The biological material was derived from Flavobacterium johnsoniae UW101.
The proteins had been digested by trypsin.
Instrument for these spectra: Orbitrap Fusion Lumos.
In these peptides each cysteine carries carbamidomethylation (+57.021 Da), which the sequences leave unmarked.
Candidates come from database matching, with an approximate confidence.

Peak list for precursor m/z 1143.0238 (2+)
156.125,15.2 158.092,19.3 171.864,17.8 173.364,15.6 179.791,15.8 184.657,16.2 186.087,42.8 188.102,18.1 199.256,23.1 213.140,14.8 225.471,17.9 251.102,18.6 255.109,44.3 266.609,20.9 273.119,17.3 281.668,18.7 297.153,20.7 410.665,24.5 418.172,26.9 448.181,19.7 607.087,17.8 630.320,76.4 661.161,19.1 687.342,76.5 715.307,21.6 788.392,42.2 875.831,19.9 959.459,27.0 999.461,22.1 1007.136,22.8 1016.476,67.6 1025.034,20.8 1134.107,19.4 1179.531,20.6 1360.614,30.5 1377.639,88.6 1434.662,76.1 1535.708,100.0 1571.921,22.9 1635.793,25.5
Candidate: NASYNTVTGPTYGGNTGPGQNSK, 99%
Calculated mass: 2284.0356 Da
Matched intensity: 62%
Backbone bonds with an ion: 11 of 22
Protein: Beta-1,3-glucanase-like protein Glycoside hydrolase family 64 (Fjoh_4176, A5FC90)
Peptide ends: one end was not made by the enzyme
Stretches of unproven order: N1-A2, Y4-V7, P10-T11, G14-N15, P18-K23
Assigned peaks:
y6 630.320
y7 687.342
y8 788.392
y10 959.459
y11 1016.476
y12 1179.531
y14 1377.639
y15 1434.662
y16 1535.708
b2 186.087
b3 273.119
y14-NH3 1360.614
b3-H2O 255.109
b4-H2O 418.172
a2 158.092
internal-SY 251.102